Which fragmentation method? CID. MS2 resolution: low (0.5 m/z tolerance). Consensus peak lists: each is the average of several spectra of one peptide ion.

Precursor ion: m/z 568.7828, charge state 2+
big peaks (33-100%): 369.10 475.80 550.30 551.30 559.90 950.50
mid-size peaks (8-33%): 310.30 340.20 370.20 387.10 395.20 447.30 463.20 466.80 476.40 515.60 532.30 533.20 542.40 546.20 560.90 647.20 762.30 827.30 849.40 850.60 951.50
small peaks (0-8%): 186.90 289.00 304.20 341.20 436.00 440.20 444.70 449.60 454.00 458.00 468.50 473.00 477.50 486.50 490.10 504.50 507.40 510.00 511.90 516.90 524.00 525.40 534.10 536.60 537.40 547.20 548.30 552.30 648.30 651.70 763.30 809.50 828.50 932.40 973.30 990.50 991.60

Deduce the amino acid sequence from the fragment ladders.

Since the precursor at m/z 568.7828 has charge 2+, its neutral mass is 1135.551 Da.

y ions: C-terminus first, starting mass water plus a proton (19.018):
y2 310.30: +291.28 = possibly K/Q + Y (order not shown)
y3 447.30: +137.00 = H
y4 546.20: +98.90 = V
y5 647.20: +101.00 = T
y6 762.30: +115.10 = D
y7 849.40: +87.10 = S
y8 950.50: +101.10 = T
From the last y ion up to MH+: 186.06 = possibly W, or A + D, or E + G, or S + V (order not shown)

The b series goes from the N-terminus, and its starting value is a proton (1.007):
b? 490.10: +489.09 = residues not identified by this step
b? 827.30: +337.20 = residues not identified by this step
b? 990.50: +163.20 = Y
Step from the final b ion to the whole peptide (MH+ - H2O): 128.05 = K/Q

What the steps support is [gap 186.06]TSDTVHY(K/Q); they leave the rest open.

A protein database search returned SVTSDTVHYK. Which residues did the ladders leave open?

186.06 = SV (calculated 186.100)
The peptide's calculated mass is 1135.551 Da.

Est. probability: 99%
Fragment ions: y2 (310.30) | y3 (447.30) | y8-H2O 2+ (466.80) | y8 2+ (475.80) | b5 (490.10) | y9 2+ (525.40) | y4 (546.20) | p-H2O 2+ (559.90) | y5 (647.20) | y6 (762.30) | y6 13C (763.30) | b8 (827.30) | y7 (849.40) | y7 13C (850.60) | y8-H2O (932.40) | y8 (950.50) | y8 13C (951.50) | b9 (990.50) | b9 13C (991.60)